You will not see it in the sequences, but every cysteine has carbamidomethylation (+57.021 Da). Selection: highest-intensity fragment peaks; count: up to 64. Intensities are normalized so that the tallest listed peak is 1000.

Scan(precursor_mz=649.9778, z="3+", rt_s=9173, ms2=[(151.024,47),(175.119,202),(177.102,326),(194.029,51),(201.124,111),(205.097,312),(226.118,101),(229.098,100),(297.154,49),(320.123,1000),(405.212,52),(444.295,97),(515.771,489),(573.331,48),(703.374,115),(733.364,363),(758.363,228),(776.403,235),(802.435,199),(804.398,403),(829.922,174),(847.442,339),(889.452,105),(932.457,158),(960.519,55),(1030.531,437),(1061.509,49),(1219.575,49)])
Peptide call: GFDIPAGASAEQACEAVVR
Assignment confidence: 99%
Formula: C82H130N24O29S | Precursor error: -2.1 ppm | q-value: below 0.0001 | Source protein: Uncharacterized protein (PP_0299, Q88R35) | Protein positions: 87-105 | Organism: Pseudomonas putida | Measured neutral mass: 1946.912 Da | Order not fixed by the main ion series: G1-F2, P5-A8, S9-A10, A16-V18
Fragment assignments: 175.119 (y1) | 177.102 (a2) | 205.097 (b2) | 226.118 (internal PAG) | 297.154 (internal PAGA) | 320.123 (b3) | 444.295 (y4) | 573.331 (y5) | 733.364 (y6) | 758.363 (y15++) | 804.398 (y7) | 932.457 (y8) | 1061.509 (y9) | 1219.575 (y11)

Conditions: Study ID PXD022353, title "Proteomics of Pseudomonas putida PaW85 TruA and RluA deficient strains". Sample organism: Pseudomonas putida KT2440. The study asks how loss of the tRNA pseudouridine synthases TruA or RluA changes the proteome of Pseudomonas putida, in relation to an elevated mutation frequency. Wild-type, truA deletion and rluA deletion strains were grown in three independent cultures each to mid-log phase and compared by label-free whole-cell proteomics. For digestion, trypsin was used. Instrument of acquisition: LTQ Orbitrap XL.